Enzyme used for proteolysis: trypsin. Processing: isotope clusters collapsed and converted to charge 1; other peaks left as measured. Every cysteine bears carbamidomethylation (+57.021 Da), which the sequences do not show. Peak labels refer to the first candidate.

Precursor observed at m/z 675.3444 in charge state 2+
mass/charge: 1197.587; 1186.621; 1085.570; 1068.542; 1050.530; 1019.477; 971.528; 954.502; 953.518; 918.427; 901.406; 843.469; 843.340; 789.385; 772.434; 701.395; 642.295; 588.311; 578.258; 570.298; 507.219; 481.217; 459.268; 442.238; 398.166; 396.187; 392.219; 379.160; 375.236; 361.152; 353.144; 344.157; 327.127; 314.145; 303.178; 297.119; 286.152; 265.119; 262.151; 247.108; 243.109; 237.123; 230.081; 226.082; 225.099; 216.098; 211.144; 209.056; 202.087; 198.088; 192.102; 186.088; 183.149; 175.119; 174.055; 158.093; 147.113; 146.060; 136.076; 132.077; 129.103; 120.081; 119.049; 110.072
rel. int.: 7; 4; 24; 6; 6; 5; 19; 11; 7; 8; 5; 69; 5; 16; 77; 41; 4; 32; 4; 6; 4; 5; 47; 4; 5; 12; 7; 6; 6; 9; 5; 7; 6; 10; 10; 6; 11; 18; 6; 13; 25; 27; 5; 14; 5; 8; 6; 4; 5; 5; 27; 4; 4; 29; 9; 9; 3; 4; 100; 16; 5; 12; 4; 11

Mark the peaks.
y1+: 175.119
y2+: 303.178
y4+: 459.268
y5+: 588.311
y6+: 701.395
y7+: 772.434
y8+: 843.469
y9+: 971.528
y10+: 1085.570
y11+: 1186.621
b2+: 265.119
b3+: 379.160
b4+: 507.219
b5+: 578.258
y1-NH3+: 158.093
y2-NH3+: 286.152
y4-NH3+: 442.238
y5-H2O+: 570.298
y9-H2O+: 953.518
y9-NH3+: 954.502
y10-NH3+: 1068.542
b2-H2O+: 247.108
b3-H2O+: 361.152
a2+: 237.123
internal-TN-H2O: 198.088
internal-TN: 216.098
internal-NQ: 243.109
internal-NQA: 314.145
internal-TNQ: 344.157
immonium Y: 136.076

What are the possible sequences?
YTNQAALEGVQR
Match confidence: secure

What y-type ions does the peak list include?
y1, y2, y4, y5, y6, y7, y8, y9, y10 and y11.

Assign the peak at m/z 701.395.
The ion y6+ gives the peak at m/z 701.395; it corresponds to the last 6 residues (LEGVQR), charge 1+.

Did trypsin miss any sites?
The peptide contains none.